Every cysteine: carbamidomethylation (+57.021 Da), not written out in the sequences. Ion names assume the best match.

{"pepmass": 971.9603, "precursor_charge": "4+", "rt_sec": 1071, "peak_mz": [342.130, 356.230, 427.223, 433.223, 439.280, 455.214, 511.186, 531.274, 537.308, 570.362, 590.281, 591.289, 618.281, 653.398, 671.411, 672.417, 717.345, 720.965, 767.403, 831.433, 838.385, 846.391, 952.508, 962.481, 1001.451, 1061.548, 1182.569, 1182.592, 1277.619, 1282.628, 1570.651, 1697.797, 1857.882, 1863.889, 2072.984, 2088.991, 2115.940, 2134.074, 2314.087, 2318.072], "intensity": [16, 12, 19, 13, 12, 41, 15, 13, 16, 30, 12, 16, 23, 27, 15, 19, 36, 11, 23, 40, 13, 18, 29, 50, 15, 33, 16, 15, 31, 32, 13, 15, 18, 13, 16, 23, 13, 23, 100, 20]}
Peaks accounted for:
537.308 → y4
767.403 → y6
952.508 → y8
591.289 → y10 2+
1282.628 → y11
2314.087 → y19
356.230 → b3
570.362 → b5
671.411 → b6
831.433 → b7
962.481 → b8
1061.548 → b9
531.274 → b9 2+
1277.619 → b11
653.398 → b6-H2O
342.130 → internal-PED
455.214 → internal-PEDI
511.186 → internal-TDFM(ox)
618.281 → internal-PEDIY
717.345 → internal-PEDIYV
Top candidate: KQVTLTCMVTDFM(ox)PEDIYVEWTNN(deam)GKTELNYK
Match confidence: 80%
Close rivals: KQVTLTCMVTDFM(ox)PEDIYVEWTN(deam)NGKTELNYK (5%)
These differ only in where the modification sits.

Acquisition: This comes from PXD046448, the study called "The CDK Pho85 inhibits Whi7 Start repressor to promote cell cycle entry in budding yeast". The sample comes from Saccharomyces cerevisiae. Conditions of this sample: genotype: wild type. Protease: trypsin.